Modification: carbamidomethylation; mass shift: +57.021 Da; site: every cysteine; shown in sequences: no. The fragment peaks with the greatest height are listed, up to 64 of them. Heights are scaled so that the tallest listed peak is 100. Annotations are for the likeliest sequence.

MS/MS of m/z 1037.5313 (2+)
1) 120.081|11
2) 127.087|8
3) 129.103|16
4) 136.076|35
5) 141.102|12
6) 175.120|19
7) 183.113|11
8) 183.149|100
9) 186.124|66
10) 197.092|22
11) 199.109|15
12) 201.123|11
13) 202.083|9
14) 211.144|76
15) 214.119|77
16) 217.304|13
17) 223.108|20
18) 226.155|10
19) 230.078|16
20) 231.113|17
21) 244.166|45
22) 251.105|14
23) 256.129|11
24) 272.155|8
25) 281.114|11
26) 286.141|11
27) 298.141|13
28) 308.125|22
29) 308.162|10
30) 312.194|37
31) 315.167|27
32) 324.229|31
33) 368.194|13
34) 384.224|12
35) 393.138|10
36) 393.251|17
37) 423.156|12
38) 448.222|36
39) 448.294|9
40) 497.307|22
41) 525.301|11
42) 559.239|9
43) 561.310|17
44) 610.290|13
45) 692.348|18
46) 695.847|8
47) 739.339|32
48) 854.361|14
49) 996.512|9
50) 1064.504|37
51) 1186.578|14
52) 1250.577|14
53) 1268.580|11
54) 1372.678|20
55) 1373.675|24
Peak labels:
129.10,y1-H2O
186.12,a2
197.09,b2-NH3
214.12,b2
226.16,y2-H2O
244.17,y2
298.14,b3-NH3
312.19,TPI internal
315.17,b3
324.23,PIL internal
384.22,y4-CH4SO
448.22,y4
497.31,a5
525.30,b5
561.31,y5
692.35,y6
1186.58,y11-CH4SO
1250.58,y11
1372.68,y13-CH4SO
1373.68,y13-CH4SO isotope
Leading candidate: NVTPILSVNDSELMIGM(+15.99)PK
ID confidence: 90%
Modified residues: oxidation on M17 | Formula: C89H152N22O30S2 | Precursor error: -0.3 ppm | Bond coverage: 8 of 18 | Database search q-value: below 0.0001 | Organism: Proteus mirabilis | Neutral mass: 2073.048 Da | Residues the ladder does not order: N1-V2, P4-I5, L6-V8, N9-L13, G16-M17, P18-K19

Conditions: Species in the dataset: Candida albicans and Proteus mirabilis HI4320. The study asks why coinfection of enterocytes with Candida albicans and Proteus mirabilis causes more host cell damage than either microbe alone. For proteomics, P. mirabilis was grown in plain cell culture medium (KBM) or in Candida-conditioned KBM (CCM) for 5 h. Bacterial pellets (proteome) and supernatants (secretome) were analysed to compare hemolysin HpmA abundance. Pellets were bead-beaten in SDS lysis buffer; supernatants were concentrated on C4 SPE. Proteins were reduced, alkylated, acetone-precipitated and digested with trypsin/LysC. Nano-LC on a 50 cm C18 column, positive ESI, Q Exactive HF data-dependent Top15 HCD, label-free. Digestion: trypsin. Acquisition was done on Q Exactive HF.